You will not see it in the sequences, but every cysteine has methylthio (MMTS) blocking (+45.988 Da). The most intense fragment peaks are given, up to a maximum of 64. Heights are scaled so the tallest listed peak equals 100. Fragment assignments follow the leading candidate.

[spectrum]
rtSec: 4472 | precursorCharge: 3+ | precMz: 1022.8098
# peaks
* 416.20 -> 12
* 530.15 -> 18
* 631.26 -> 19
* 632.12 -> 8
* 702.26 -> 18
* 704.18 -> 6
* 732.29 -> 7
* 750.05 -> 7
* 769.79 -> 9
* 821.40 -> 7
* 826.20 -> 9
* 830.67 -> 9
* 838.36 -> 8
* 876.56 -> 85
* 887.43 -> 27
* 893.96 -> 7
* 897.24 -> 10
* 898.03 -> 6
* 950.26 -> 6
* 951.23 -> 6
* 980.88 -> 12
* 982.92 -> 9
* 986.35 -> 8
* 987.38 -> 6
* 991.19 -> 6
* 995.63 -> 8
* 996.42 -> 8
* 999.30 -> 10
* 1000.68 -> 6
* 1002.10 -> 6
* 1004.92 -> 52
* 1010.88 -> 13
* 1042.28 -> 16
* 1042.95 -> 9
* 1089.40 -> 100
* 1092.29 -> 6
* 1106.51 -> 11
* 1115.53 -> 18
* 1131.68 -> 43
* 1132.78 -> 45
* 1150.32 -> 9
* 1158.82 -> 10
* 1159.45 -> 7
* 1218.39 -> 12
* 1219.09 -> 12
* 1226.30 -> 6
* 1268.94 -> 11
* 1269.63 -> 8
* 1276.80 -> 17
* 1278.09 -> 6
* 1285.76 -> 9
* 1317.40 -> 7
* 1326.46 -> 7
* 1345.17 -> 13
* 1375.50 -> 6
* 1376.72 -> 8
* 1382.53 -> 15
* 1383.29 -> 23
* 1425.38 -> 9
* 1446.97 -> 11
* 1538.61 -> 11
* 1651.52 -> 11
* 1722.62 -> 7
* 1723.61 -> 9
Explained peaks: y3 (416.20), y4 (530.15), y5 (631.26), y5 isotope (632.12), y6 (702.26), b14-H2O(2+) (704.18), b7-H2O (732.29), b15(2+) (769.79), y15(2+) (821.40), b16(2+) (826.20), y8 (887.43), y21-H2O(2+) (1106.51), y10 (1115.53), b24(2+) (1218.39), b25(2+) (1268.94), y25-H2O(2+) (1276.80), y25(2+) (1285.76), b27(2+) (1382.53), b14 (1425.38), b28(2+) (1446.97), b15 (1538.61), b16 (1651.52), b17 (1722.62), b17 isotope (1723.61)
Putative peptide: EAM[+15.9949]CPGVSGEDSSLLLATQVEGQATNLQR
Match confidence: 98%
Modifications: oxidation on M3; Mass error: -0.9 ppm; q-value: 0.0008; Source protein: Junction plakoglobin (JUP, P14923); Location: 87-115; Taxon: Homo sapiens; Precursor neutral mass: 3065.408 Da; Stretches of unproven order: E1-C4, P5-L14, T18-Q19, V20-E21, G22-Q23

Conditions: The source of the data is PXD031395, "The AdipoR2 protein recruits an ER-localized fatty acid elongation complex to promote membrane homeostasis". Organisms in this study: Caenorhabditis elegans and Homo sapiens. Sample details: material: whole worms; genotype: HA::PAQR-2 (endogenous tag); extract: anti-HA immunoprecipitate; method: Orbitrap Fusion, CID ion trap. Digestion of the proteins employed trypsin. Fragmentation type: CID. Fragment m/z values are accurate only to about 0.5.